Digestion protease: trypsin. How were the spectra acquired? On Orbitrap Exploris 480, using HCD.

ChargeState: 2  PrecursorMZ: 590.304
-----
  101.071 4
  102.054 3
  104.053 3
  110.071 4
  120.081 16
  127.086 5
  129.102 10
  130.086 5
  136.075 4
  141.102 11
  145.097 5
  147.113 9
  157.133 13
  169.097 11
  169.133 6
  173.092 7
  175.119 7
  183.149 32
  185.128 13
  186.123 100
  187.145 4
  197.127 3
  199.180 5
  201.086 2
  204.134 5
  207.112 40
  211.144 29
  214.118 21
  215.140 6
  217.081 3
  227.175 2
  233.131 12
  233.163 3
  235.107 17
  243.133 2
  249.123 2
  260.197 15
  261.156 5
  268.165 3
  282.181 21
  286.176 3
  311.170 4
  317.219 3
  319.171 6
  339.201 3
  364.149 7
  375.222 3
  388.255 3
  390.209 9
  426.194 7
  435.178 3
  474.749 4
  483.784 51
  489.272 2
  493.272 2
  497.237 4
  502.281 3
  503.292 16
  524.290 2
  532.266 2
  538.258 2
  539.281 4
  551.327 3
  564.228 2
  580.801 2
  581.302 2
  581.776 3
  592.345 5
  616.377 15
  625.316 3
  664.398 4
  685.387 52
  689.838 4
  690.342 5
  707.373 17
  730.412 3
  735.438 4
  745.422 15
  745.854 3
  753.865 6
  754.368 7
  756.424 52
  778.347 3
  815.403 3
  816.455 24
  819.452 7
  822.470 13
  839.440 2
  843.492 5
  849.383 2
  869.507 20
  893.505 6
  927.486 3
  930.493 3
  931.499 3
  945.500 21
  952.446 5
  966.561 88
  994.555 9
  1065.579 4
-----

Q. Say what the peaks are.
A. 175.119 -> y(1), 319.171 -> y(3), 390.209 -> y(4), 503.292 -> y(5), 616.377 -> y(6), 745.422 -> y(7), 816.455 -> y(8), 945.500 -> y(9), 235.107 -> b(2), 364.149 -> b(3), 564.228 -> b(5), 927.486 -> y(9)-H2O, 207.112 -> a(2), 581.302 -> precursor-H2O²⁺, 102.054 -> imm(E), 120.081 -> imm(F)

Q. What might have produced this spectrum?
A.
- SFEAEILAGSR (confidence 0.99)
Another precursor seems to contribute: NVPLAPNVDLK (2+, m/z 590.34): 147.113 -> y(1), 214.118 -> b(2), 260.197 -> y(2), 311.170 -> b(3), 375.222 -> y(3), 592.345 -> b(6), 685.387 -> y(6), 756.424 -> y(7), 869.507 -> y(8), 966.561 -> y(9)